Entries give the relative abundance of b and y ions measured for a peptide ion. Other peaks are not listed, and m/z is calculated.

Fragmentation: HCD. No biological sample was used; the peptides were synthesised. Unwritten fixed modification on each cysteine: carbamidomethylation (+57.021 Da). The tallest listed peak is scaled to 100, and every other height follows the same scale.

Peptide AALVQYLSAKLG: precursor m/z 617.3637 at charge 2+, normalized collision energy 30
143.081	16	b2
189.123	13	y2
256.166	100	b3
317.218	23	y3
355.234	23	b4
388.255	11	y4
440.250	4	y8^2
475.287	29	y5
483.293	7	b5
489.785	3	y9^2
588.372	22	y6
646.356	8	b6
751.435	39	y7
759.440	5	b7
846.472	2	b8
879.493	44	y8
917.509	2	b9
978.562	23	y9
1091.646	6	y10

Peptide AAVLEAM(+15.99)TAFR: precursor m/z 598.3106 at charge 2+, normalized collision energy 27
143.081	21	b2
175.119	9	y1
242.150	97	b3
322.187	14	y2
355.234	16	b4
356.676	3	y6^2
393.224	8	y3
421.197	3	y7^2
477.739	33	y8^2
484.277	9	b5
494.272	14	y4
527.273	17	y9^2
555.314	4	b6
562.792	1	y10^2
641.308	20	y5
702.349	2	b7
712.345	70	y6
841.387	100	y7
954.471	66	y8
1053.540	9	y9

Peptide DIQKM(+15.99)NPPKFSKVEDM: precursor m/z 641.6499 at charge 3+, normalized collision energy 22
150.058	14	y1
229.118	21	b2
265.085	21	y2
357.177	14	b3
589.300	43	y10^2
632.307	100	b5
715.877	14	b12^2
719.839	29	y12^2
746.350	21	b6
765.411	14	b13^2
783.886	43	y13^2
829.932	36	b14^2
847.916	43	y14^2
855.392	14	y7

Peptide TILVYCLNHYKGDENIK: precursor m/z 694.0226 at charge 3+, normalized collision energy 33
147.113	13	y1
215.139	100	b2
260.197	8	y2
328.223	35	b3
374.240	10	y3
427.292	4	b4
503.282	16	y4
552.278	5	y9^2
609.299	6	y10^2
618.309	2	y5
665.841	8	y11^2
675.331	18	y6
745.856	28	y12^2
803.426	14	y7
827.388	77	y13^2
876.922	35	y14^2
933.464	60	y15^2
966.489	15	y8
967.477	8	b16^2
1103.548	16	y9
1217.591	11	y10
1330.675	3	y11
1490.706	2	y12

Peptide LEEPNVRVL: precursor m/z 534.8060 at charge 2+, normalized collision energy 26
132.102	2	y1
231.170	2	y2
243.134	62	b2
349.221	21	y6^2
372.177	24	b3
387.271	12	y3
413.743	5	y7^2
419.725	2	b7^2
469.259	4	b8^2
486.340	3	y4
600.383	5	y5
682.341	1	b6
697.436	100	y6
826.478	54	y7
838.442	2	b7
937.510	3	b8
955.521	12	y8

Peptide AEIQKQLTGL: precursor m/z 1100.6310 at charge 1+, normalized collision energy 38
189.123	3	y2
201.087	100	b2
290.171	4	y3
314.171	46	b3
442.230	16	b4
531.314	2	y5
570.325	8	b5
659.409	10	y6
698.383	36	b6
811.467	6	b7

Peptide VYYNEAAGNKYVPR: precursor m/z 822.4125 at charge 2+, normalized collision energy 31
175.119	18	y1
263.139	81	b2
272.172	100	y2
371.240	30	y3
426.202	12	b3
452.754	4	y8^2
488.272	12	y9^2
534.303	25	y4
540.245	5	b4
552.793	10	y10^2
609.815	31	y11^2
662.398	14	y5
669.288	9	b5
691.347	76	y12^2
740.325	4	b6
772.878	27	y13^2
776.441	11	y6
833.463	69	y7
904.500	82	y8
975.537	84	y9
1104.580	35	y10
1110.521	5	b10
1218.623	50	y11
1273.585	7	b11
1372.653	6	b12
1381.686	33	y12